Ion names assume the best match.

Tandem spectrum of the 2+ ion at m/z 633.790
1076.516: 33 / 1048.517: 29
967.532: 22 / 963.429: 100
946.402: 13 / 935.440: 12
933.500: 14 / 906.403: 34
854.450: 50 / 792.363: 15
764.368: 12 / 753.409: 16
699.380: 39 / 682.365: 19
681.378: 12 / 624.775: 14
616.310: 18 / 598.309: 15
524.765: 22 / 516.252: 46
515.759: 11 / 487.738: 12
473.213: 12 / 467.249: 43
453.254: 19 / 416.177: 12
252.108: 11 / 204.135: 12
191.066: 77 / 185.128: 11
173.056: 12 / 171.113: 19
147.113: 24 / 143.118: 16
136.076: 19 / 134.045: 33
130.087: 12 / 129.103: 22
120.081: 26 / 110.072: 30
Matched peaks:
963.429: b9
191.066: y2
516.252: b5
906.403: b8
1076.516: b10
134.045: y1
1048.517: a10
120.081: imm F
171.113: int GL
143.118: int GL-CO
792.363: b7
946.402: b9-NH3
764.368: a7
173.056: y2-H2O
473.213: b9-H2O^2+
Best candidate: GSSQREFNGLGD
Certainty: 99%
PTMs: none
Calculated mass: 1265.5636 Da
Share of listed intensity explained: 49%
Cleavages seen: 6 of 11
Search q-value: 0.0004
Protein match: ADP/ATP translocase 1 (Slc25a4, P48962)
Taxon: Mus musculus
Measured neutral mass: 1265.565 Da
Order not shown by the fragments: G1-R5, E6-F7

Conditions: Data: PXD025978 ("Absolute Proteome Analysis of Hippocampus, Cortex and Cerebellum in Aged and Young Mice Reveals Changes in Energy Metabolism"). The sample derives from Mus musculus. The digesting enzyme was trypsin. Which instrument and fragmentation? Q Exactive HF and HCD.